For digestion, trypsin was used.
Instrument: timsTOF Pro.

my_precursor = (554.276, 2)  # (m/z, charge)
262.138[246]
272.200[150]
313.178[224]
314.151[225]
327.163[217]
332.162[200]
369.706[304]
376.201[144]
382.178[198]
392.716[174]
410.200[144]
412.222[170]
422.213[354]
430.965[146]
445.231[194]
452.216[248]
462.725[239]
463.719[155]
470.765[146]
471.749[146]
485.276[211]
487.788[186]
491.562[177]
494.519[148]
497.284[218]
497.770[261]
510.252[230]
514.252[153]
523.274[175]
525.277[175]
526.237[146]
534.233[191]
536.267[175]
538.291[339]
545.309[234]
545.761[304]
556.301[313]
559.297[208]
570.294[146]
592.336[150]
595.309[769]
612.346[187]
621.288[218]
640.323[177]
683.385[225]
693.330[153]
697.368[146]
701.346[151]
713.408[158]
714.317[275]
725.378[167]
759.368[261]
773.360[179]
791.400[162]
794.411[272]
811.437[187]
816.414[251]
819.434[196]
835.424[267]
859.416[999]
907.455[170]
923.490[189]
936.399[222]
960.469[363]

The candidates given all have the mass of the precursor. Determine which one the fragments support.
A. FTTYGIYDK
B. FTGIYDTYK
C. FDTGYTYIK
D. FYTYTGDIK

A (FTTYGIYDK).

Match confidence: 99%
Peak labels: 859.416 = y_7 | 595.309 = y_5 | 960.469 = y_8 | 538.291 = y_4 | 545.761 = precursor-NH3++ | 262.138 = y_2 | 332.162 = b_3-H2O